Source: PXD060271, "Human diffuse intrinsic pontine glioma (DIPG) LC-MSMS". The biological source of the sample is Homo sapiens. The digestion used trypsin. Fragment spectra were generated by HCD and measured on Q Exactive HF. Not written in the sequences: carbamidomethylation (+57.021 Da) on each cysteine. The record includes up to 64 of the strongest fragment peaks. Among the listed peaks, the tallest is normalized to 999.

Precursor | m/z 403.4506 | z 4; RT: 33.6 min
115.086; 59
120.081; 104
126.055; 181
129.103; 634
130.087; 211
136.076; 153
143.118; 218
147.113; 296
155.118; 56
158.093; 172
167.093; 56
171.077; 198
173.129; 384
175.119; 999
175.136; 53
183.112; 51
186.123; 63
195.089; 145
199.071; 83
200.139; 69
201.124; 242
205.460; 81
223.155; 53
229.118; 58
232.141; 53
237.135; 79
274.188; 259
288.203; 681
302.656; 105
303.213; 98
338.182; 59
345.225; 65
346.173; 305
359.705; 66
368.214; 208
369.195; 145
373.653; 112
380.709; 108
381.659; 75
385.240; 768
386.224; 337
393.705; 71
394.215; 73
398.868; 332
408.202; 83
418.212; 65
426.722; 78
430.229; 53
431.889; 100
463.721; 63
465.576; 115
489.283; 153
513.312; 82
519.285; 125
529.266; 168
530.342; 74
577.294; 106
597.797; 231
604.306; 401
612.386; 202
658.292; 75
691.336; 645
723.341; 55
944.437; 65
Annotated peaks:
mz,ion
147.113,y1 +K
577.294,y5
408.202,y7++ +TH
944.437,y8 +E
529.266,y9++ +I
597.797,y10++ +H
398.868,y10+++
431.889,y11+++ +V
465.576,y12+++ +T
129.103,y1-H2O
130.087,y1-NH3
463.721,y8-H2O++
199.071,b2-H2O
Candidate sequences: {"ESTVHIETHQNTSK": "99%"}
Mods: none; Molecular formula: C66H107N21O26; Theoretical neutral mass: 1609.7696 Da; Precursor error: +2.3 ppm; Share of listed intensity explained: 22%; Cleavages seen: 8 of 13; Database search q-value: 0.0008; Protein's organism: Homo sapiens; Observed mass: 1609.773 Da; Stretches of unproven order: E1-S2, T8-H9, Q10-S13